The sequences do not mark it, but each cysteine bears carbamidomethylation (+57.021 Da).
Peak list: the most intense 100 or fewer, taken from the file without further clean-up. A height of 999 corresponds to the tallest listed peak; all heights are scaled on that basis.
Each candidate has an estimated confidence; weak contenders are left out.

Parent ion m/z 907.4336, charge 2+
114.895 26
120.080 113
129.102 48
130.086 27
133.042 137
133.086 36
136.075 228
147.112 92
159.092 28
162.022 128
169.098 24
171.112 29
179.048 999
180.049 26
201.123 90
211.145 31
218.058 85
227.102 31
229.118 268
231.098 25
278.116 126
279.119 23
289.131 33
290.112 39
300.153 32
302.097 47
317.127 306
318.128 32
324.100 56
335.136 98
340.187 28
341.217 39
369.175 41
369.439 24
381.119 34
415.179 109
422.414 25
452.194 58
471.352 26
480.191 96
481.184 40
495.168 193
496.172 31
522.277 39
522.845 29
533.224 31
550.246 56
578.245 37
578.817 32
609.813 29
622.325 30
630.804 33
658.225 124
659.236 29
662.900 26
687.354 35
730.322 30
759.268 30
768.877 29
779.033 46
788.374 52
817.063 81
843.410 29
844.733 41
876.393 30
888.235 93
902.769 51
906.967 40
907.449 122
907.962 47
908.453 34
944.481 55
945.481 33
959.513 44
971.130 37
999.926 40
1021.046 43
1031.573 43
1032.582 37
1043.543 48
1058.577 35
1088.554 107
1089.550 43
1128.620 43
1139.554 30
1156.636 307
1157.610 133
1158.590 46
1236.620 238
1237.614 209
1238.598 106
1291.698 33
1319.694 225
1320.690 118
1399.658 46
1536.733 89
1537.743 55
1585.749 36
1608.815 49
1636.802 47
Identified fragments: {"179.048": "y1 +C", "278.116": "y2 +V", "335.136": "y3 +G", "495.168": "y4 +C", "658.225": "y5 +Y", "1139.554": "y9", "1236.620": "y10 +P", "1399.658": "y11 +Y", "1585.749": "y13 +AD", "229.118": "b2 +LD", "300.153": "b3 +A", "415.179": "b4 +D", "578.245": "b5 +Y", "788.374": "b7 +PL", "944.481": "b8 +R", "1043.543": "b9 +V", "522.277": "b9²⁺", "1156.636": "b10 +L", "578.817": "b10²⁺", "1319.694": "b11 +Y", "1536.733": "b13 +CG", "768.877": "b13²⁺", "317.127": "y3-H2O", "201.123": "a2", "550.246": "a5", "1291.698": "a11", "211.145": "PL internal", "218.058": "CG internal", "302.097": "DAD internal", "324.100": "YC internal", "381.119": "YCG internal", "480.191": "YCGV internal", "133.042": "immonium C(cam)", "136.075": "immonium Y", "180.049": "y1 isotope", "279.119": "y2 isotope", "318.128": "y3-H2O isotope", "496.172": "y4 isotope", "945.481": "b8 isotope", "1237.614": "y10 isotope", "1320.690": "b11 isotope", "1537.743": "b13 isotope"}
Candidates:
  LDADYPLRVLYCGVC (0.99)
Molecular formula: C80H124N20O24S2
Monoisotopic mass: 1812.8539 Da
Mass error: -0.7 ppm
Intensity explained: 64%
Cleavages seen: 13 of 14
Protein: Density-regulated protein (DENR, O43583)

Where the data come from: The specimen is from Homo sapiens. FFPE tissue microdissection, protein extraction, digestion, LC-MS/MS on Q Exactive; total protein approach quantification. Frag. method: HCD.